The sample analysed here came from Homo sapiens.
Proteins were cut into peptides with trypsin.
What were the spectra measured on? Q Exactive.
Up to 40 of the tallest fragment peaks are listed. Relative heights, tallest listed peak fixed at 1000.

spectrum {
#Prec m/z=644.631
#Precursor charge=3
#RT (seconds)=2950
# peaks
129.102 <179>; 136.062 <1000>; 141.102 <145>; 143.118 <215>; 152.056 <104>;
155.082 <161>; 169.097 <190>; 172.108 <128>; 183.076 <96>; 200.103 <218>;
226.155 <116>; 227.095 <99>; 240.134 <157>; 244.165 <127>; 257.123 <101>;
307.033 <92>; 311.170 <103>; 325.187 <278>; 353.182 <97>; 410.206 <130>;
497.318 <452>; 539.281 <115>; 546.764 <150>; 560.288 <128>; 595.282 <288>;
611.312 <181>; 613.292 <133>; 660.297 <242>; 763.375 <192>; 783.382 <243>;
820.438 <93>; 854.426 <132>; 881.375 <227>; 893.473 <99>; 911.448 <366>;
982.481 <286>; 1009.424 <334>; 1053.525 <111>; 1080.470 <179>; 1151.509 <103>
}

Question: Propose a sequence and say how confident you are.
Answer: QAGIGGEPAAAGAGC[Carbamidomethyl]S[Phospho]PRPK
Conf.: very strong, 99%
Other candidates: nothing close

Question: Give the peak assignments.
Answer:
244.165	y2
497.318	y4
881.375	y7
1009.424	y9
1080.470	y10
1151.509	y11
660.297	y13^2+
200.103	b2
257.123	b3
613.292	b7
129.102	y1-H2O
226.155	y2-H2O
783.382	y7-H3PO4
854.426	y8-H3PO4
911.448	y9-H3PO4
982.481	y10-H3PO4
1053.525	y11-H3PO4
611.312	y13-H3PO4^2+
183.076	b2-NH3
353.182	b4-NH3
410.206	b5-NH3
595.282	b7-H2O
763.375	b9-H2O
172.108	a2
141.102	PA-CO internal
169.097	PA internal
240.134	PAA internal
311.170	PAAA internal

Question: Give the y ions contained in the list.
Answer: y2, y4, y7, y9, y10, y11 and y13.

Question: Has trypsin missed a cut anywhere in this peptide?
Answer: Zero missed sites.

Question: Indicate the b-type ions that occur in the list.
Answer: b2, b3 and b7.